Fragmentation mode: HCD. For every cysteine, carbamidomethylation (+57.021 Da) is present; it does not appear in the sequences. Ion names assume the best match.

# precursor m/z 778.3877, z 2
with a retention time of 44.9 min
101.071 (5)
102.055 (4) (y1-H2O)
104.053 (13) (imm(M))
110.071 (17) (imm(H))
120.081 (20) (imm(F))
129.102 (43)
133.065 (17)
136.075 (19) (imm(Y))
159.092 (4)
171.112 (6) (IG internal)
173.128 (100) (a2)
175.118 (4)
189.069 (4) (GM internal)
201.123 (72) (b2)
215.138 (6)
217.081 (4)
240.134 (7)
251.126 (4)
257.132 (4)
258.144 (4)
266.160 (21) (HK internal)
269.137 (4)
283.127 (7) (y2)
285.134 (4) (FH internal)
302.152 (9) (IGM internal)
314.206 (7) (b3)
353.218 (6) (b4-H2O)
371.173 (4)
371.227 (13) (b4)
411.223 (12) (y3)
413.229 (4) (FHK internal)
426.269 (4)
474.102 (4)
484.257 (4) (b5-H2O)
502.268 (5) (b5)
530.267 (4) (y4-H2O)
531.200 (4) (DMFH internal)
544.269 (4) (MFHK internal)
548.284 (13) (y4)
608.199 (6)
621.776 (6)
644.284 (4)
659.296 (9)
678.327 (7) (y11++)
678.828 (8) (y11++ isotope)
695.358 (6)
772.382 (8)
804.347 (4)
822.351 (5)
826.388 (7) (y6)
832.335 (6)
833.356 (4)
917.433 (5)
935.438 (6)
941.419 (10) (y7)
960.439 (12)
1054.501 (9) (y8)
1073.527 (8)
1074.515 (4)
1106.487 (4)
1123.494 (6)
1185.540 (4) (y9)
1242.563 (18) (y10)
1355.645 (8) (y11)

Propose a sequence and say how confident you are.
#1 SIIGMIDMFHKYT, probability 99%

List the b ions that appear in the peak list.
b2, b3, b4 and b5.

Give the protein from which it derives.
Protein S100-A7A (S100A7A, Q86SG5), residues 9 to 21; number of other genes with the same peptide: 1.

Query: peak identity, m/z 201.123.
Identity of m/z 201.123: b2 - the first 2 residues (SI), charge 1+.

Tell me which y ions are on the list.
y2, y3, y4, y6, y7, y8, y9, y10 and y11.